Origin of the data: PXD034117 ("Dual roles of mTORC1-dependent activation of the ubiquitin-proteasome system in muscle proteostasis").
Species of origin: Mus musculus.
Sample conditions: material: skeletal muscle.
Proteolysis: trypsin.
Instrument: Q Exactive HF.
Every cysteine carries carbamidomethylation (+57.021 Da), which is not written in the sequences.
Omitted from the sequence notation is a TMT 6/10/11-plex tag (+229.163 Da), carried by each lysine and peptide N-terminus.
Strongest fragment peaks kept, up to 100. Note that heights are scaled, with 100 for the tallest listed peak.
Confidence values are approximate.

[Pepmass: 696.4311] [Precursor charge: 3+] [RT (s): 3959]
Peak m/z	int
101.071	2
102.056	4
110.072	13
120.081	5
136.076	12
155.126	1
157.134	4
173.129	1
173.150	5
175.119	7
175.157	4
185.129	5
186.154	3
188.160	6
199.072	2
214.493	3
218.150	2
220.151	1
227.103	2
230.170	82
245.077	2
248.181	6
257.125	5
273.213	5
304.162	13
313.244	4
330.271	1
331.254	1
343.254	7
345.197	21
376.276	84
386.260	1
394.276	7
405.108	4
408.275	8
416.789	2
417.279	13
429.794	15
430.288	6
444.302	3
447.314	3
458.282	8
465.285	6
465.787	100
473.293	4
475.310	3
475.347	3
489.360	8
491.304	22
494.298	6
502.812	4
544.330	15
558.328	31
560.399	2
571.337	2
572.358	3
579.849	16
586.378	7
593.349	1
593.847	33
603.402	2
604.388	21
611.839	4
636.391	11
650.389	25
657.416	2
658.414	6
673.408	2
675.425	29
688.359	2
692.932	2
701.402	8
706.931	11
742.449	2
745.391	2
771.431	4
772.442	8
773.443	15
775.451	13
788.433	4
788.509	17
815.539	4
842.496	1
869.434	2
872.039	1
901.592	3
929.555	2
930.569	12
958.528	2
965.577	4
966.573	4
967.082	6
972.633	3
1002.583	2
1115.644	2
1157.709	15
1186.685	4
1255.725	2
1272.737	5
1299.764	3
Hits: {"DIKN[+0.9840]GQALLALDK": 0.99}
Molecular formula: C85[13C]12H166N19[15N]3O27 | Monoisotopic mass: 2086.2606 Da | Mass error: +5.2 ppm | Matched intensity: 64% | Bond coverage: 12 of 12 | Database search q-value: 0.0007 | Measured neutral mass: 2086.271 Da
Peak assignments:
101.07  Q immonium
157.13  AL-CO internal
185.13  AL internal
230.17  cleaved tag
257.13  GQA internal
345.20  b1
376.28  y1
408.28  b3 2+
430.29  a2
458.28  b2
465.79  b4 2+
473.29  y2-H2O
491.30  y2
494.30  b5 2+
558.33  b6 2+
586.38  y3-H2O
593.85  b7 2+
604.39  y3
650.39  b8 2+
657.42  y4-H2O
675.43  y4
706.93  b9 2+
742.45  b10 2+
788.51  y5
815.54  b3
872.04  y12 2+
901.59  y6
930.57  b4
972.63  y7
1115.64  b6
1157.71  y9
1186.69  b7
1272.74  y10
1299.76  b8